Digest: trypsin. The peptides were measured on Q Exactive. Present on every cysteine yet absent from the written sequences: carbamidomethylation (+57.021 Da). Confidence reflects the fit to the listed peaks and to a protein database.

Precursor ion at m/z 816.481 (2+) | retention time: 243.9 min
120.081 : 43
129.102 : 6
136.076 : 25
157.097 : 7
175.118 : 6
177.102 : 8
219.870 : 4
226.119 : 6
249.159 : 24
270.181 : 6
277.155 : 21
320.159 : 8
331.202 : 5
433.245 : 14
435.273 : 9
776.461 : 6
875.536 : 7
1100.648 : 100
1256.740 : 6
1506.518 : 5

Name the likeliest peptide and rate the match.
YLVGVPQVLLDFIR
Confidence in the match: confident, 99%

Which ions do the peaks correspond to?
1100.648: y9, 120.081: immonium F, 136.076: immonium Y, 249.159: a2, 277.155: b2, 433.245: b4, 435.273: y3, 875.536: y7, 157.097: int VG, 175.118: y1, 226.119: int PQ, 129.102: int VG-CO, 776.461: y6, 270.181: int LVG, 1256.740: y11

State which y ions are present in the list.
y1, y3, y6, y7, y9 and y11.